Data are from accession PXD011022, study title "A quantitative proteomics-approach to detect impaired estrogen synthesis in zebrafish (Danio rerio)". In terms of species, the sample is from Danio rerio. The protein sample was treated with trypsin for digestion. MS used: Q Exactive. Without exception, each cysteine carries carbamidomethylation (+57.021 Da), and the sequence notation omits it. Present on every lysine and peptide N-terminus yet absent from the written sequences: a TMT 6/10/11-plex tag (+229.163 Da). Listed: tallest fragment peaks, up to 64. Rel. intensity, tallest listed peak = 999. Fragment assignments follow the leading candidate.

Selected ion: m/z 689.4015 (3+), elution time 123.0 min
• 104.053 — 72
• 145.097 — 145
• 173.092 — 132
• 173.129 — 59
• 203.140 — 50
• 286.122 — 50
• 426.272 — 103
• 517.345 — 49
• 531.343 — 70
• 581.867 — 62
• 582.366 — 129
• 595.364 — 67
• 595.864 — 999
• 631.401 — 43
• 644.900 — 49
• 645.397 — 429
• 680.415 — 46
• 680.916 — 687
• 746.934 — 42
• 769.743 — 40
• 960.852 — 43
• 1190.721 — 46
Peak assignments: y2 +AL at 203.140, b3++ +KYT at 426.272, b5++ +PL at 531.343, b6 +E at 1190.721, b6++ at 595.864, b7++ +V at 645.397, b8++ +A at 680.916, internal-AT-CO at 145.097, internal-AT at 173.092, Imm-M at 104.053
Leading candidate: KYTPLEVAMATVTAL
Probability: 90%
Alternatives: none
Precursor error: -3.5 ppm | Intensity explained: 80% | Backbone bonds with an ion: 6 of 14 | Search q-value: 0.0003 | Source protein: Fructose-bisphosphate aldolase B (aldob, Q8JH71) | Protein positions: 243-257 | Protein's organism: Danio rerio | Termini: one end was not made by the enzyme